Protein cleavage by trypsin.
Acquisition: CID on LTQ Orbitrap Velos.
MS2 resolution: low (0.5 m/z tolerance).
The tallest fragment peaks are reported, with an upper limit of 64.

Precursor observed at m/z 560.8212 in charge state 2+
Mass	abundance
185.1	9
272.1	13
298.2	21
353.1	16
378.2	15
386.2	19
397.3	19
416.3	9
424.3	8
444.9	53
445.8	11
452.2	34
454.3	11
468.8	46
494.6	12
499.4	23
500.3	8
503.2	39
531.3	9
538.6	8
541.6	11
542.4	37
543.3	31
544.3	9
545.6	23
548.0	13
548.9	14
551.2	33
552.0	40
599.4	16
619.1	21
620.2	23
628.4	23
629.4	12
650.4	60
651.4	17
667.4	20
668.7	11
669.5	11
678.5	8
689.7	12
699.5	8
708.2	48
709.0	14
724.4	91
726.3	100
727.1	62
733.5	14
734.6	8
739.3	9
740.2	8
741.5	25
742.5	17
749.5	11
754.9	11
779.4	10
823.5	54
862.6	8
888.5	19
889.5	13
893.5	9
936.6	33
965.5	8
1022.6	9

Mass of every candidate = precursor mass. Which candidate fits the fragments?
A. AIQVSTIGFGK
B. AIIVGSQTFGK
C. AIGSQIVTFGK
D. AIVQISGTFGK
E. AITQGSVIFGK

AIIVGSQTFGK, option B. Match counts for b and y ions: 5 for A, 12 for B, 6 for C, 7 for D and 4 for E.

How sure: 99%
Interpreted peaks:
452.2  y4
667.4  y6
724.4  y7
823.5  y8
936.6  y9
468.8  y9++
185.1  b2
298.2  b3
397.3  b4
454.3  b5
552.0  precursor-H2O++